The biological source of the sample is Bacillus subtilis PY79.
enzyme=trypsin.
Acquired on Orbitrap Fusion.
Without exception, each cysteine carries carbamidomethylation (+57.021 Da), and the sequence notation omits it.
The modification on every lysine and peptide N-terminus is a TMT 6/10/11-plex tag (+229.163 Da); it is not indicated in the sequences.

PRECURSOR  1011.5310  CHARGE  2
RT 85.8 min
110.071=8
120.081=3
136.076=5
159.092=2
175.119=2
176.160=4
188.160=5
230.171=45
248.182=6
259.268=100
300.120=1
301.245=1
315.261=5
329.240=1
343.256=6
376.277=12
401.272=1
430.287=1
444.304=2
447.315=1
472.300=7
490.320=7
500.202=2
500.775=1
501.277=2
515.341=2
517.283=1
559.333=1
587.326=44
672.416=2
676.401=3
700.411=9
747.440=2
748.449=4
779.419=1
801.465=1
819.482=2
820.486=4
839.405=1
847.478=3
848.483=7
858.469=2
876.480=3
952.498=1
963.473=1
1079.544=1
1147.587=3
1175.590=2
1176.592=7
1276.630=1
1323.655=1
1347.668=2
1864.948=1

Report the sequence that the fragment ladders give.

The neutral mass of the precursor (m/z 1011.5310, 2+) is 2021.047 Da.

y series from the C-terminal end, starting value H2O + H+ (19.018):
y1 376.277: +357.259 = K(+229.16)
y2 490.320: +114.043 = N
y3 676.401: +186.081 = W
y4 747.440: +71.039 = A
y5 876.480: +129.040 = E
y ion 1175.590: +299.110 = an open gap
From the last y ion to the intact peptide (MH+): 846.46 = an open gap

b ladder from the N-terminus, baseline proton = 1.007:
b1 343.256: +342.249 = L/I with the terminal +229.16
b2 472.300: +129.044 = E
b3 587.326: +115.026 = D
b4 700.411: +113.085 = L/I
b5 847.478: +147.067 = F

From these steps alone: LEDLF<299.110>EAWNK. I and L are not distinguished.

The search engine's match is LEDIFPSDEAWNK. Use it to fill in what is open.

299.110: PSD, 299.112 by calculation
Calculated mass 2021.051 Da; observed 2021.047 Da.

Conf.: firm, 99%
Fragment ions: 376.277 = y1; 490.320 = y2; 676.401 = y3; 747.440 = y4; 876.480 = y5; 1175.590 = y8; 343.256 = b1; 472.300 = b2; 587.326 = b3; 700.411 = b4; 847.478 = b5; 858.469 = y5-H2O; 315.261 = a1; 444.304 = a2; 559.333 = a3; 672.416 = a4; 819.482 = a5; 300.120 = internal PSD; 500.202 = internal PSDEA; 120.081 = F immonium; 159.092 = W immonium; 230.171 = cleaved tag